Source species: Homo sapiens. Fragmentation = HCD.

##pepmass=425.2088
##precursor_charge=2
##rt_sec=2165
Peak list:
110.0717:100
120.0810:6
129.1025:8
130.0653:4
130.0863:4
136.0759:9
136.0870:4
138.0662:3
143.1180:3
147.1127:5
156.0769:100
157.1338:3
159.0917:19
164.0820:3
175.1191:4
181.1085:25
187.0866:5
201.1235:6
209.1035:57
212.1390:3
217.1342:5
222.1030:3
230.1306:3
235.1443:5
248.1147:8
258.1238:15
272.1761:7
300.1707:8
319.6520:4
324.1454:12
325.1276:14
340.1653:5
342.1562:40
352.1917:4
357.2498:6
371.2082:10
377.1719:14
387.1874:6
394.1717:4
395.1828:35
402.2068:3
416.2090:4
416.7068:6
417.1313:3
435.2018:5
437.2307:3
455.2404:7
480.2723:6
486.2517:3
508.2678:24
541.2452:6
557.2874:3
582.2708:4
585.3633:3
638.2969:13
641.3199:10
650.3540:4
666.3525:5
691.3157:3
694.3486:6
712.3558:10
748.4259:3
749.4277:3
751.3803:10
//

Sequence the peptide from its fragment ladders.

With m/z 425.2088 and charge 2+, the precursor has a neutral mass of 848.403 Da.

Reading from the C-terminal end, the y series starts at water plus a proton (19.018):
y1 156.0769: +137.0591 = H
y2 342.1562: +186.0793 = W
y3 455.2404: +113.0842 = L/I
y4 641.3199: +186.0795 = W
y5 712.3558: +71.0359 = A
Gap between the last y ion and the whole peptide (MH+): 137.05 = H

b series, read from the N-terminus, starting from a proton (1.007):
b2 209.1035: +208.0962 = tentatively A + H, order unknown
b3 395.1828: +186.0793 = W
b4 508.2678: +113.0850 = L/I
b5 694.3486: +186.0808 = W
(MH+ - H2O) less the final b ion: 137.05 = H

For the matched peptide, HAWIWH, the calculated mass is 848.408 Da. Note that the steps do not separate L from I.

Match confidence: 98%
Ions assigned: y1 156.0769, y2 342.1562, y3 455.2404, y4 641.3199, y5 712.3558, b2 209.1035, b3 395.1828, b4 508.2678, b5 694.3486, y1-H2O 138.0662, y2-H2O 324.1454, y3-H2O 437.2307, b3-H2O 377.1719, a2 181.1085, a4 480.2723, a5 666.3525, prec-H2O++ 416.2090, int. AW-CO 230.1306, int. AW 258.1238, int. WI-CO 272.1761, int. WI 300.1707, int. AWI 371.2082, int. WIW 486.2517, int. AWIW 557.2874, Imm-H 110.0717, Imm-W 159.0917